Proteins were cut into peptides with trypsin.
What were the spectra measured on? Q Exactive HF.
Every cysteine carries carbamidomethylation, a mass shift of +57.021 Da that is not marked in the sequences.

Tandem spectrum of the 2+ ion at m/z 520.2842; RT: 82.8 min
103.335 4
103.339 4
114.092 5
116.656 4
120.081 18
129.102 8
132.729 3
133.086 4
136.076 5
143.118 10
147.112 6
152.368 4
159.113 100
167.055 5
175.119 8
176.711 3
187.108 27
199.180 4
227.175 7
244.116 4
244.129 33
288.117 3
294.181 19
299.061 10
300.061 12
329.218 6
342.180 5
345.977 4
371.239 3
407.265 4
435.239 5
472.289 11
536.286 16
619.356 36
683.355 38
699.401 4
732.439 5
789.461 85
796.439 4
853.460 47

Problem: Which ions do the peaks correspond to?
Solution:
175.119  y1 +R
435.239  y3 +LM[Oxidation]
536.286  y4 +T
683.355  y5 +F
342.180  y5++
796.439  y6 +L
853.460  y7 +G
187.108  b2 +SV
244.129  b3 +G
371.239  y3-CH4SO
472.289  y4-CH4SO
619.356  y5-CH4SO
732.439  y6-CH4SO
789.461  y7-CH4SO
159.113  a2
120.081  F immonium

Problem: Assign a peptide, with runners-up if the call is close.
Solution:
#1 SVGLFTLM[Oxidation]R, probability 99%